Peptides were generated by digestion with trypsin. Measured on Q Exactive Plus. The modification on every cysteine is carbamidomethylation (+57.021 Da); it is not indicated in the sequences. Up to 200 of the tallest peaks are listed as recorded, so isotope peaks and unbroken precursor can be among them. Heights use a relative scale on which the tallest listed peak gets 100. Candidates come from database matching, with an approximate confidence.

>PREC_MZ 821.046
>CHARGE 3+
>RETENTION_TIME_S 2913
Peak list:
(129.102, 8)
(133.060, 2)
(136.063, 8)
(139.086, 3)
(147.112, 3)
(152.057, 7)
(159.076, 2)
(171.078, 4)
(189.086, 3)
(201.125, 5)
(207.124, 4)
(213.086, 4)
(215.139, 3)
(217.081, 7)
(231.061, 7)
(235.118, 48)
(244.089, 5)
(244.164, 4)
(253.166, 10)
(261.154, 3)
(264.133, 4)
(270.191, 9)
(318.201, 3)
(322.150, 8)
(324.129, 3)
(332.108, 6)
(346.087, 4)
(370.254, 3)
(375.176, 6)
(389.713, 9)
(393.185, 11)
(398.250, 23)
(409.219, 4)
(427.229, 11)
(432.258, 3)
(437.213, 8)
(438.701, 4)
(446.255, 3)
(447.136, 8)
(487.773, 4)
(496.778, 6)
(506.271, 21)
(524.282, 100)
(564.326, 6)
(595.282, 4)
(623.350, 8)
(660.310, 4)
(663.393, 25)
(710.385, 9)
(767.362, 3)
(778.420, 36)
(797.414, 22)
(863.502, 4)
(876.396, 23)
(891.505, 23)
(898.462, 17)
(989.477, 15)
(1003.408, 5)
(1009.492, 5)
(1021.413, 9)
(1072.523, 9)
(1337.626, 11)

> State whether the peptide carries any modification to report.
Yes, as follows: phosphorylation on S5.

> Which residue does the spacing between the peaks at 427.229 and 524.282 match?
The difference is 97.053, which corresponds to proline (P), residue mass 97.053.

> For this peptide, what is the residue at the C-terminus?
L/I, that is, leucine or isoleucine.

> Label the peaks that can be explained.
[(159.076, "internal SA"), (189.086, "internal TS"), (207.124, "internal PH-CO"), (215.139, "internal LT"), (217.081, "internal TD"), (231.061, "internal DD"), (235.118, "internal PH"), (253.166, "b2-NH3"), (270.191, "b2"), (322.150, "internal PHS"), (332.108, "internal TDD"), (346.087, "internal DDD"), (370.254, "a3"), (389.713, "b7-H3PO4(2+)"), (393.185, "internal PHSA"), (398.250, "b3"), (409.219, "y4-H2O"), (427.229, "y4"), (438.701, "b7(2+)"), (446.255, "b8-H3PO4(2+)"), (447.136, "internal TDDD"), (496.778, "b9-H3PO4(2+)"), (506.271, "y5-H2O"), (524.282, "y5"), (564.326, "b5-H3PO4"), (623.350, "y6"), (663.393, "b6-H3PO4"), (710.385, "y7"), (778.420, "b7-H3PO4"), (797.414, "y8"), (876.396, "b7"), (891.505, "b8-H3PO4"), (898.462, "y9"), (989.477, "b8"), (1009.492, "y10-NH3"), (1072.523, "b9-H2O"), (1337.626, "b12-H3PO4")]

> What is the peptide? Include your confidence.
IRQPS(+79.97)VDLTDDDQTSSVPHSAI
Reliability: secure
Alternative assignments: none in contention

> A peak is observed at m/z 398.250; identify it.
That peak, m/z 398.250, is b3: the first 3 residues (IRQ), charge 1+.

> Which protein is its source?
Centrosomal protein of 170 kDa (CEP170, Q5SW79), residues 1015 to 1036.

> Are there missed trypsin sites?
The sequence shows 1: after R2.

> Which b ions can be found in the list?
b2, b3, b7 and b8.